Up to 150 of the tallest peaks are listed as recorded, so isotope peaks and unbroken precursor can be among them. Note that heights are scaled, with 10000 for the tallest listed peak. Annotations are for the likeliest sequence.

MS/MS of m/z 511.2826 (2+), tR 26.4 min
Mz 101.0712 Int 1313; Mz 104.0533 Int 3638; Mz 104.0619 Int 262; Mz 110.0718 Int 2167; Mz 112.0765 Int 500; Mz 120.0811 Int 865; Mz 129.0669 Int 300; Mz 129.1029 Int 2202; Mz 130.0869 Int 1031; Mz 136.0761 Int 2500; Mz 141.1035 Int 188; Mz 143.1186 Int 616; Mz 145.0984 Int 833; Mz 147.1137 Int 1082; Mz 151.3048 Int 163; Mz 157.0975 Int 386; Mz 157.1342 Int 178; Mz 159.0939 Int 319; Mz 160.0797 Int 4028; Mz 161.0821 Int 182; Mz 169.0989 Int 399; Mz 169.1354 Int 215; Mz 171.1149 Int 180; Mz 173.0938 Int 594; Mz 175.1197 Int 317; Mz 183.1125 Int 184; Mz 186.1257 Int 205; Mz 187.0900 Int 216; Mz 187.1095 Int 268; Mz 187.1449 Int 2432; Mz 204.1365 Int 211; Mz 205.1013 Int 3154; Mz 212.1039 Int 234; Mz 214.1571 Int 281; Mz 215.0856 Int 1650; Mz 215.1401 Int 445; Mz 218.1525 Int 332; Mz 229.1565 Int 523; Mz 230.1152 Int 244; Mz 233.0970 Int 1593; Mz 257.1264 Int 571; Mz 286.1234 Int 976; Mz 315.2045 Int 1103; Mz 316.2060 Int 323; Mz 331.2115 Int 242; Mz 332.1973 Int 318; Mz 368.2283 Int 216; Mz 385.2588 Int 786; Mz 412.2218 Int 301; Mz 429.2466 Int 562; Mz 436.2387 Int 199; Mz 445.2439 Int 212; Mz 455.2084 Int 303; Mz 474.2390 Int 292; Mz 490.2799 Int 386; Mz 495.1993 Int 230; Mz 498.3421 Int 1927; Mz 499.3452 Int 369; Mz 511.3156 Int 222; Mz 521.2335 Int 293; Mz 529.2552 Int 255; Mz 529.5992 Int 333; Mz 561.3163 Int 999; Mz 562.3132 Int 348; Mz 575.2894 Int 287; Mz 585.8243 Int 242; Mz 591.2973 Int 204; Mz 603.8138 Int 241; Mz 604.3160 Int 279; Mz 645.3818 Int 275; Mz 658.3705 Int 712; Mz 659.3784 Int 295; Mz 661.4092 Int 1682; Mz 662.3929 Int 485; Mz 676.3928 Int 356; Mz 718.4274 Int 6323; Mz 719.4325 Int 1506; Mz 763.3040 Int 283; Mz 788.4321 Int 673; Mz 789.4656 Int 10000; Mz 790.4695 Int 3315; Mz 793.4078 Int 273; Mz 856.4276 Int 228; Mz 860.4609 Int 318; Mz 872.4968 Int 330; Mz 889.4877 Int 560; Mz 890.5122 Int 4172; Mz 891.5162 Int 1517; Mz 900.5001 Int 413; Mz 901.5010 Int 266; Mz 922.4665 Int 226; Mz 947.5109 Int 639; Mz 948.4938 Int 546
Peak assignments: y2 +PL at 229.16, y3 +R at 385.26, y4 +I at 498.34, y5 +Y at 661.41, y5++ at 331.21, y6 +G at 718.43, y7 +A at 789.47, y8 +T at 890.51, b2 +MT at 233.10, b7 at 793.41, y3-NH3 at 368.23, y8-H2O at 872.50, b2-H2O at 215.09, b3-H2O at 286.12, a2 at 205.10, int. AG-CO at 101.07, int. AG at 129.07, int. TA-CO at 145.10, int. TA at 173.09, int. TAG-H2O at 212.10, int. TAG at 230.12, int. GYIR at 490.28, imm. M at 104.05, imm. Y at 136.08, y4 iso1 at 499.35, y6 iso1 at 719.43, y7 iso1 at 790.47, y8 iso1 at 891.52
Best match: MTAGYIRPL
Certainty: 0.99
PTMs: none | Molecular formula: C46H76N12O12S | Mass error: +7.8 ppm | Explained intensity: 60% | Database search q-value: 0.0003 | Source protein: Branched-chain-amino-acid aminotransferase (ilvE, A0A4P6HRL7) | Protein positions: 92-100 | Observed mass: 1020.551 Da | Stretches of unproven order: P8-L9

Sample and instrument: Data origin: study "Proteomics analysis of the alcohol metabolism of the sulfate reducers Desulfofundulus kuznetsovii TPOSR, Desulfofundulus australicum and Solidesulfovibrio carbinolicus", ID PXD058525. Sample conditions: material: cells; genotype: wild type; treatment: electron donor: methanol; dose: 20 mM; medium: sulfate basal medium with cobalt and vitamin B12; time: mid-exponential phase. Proteolytic enzyme: trypsin. Instrument: Orbitrap Exploris 480 (fragmentation by HCD).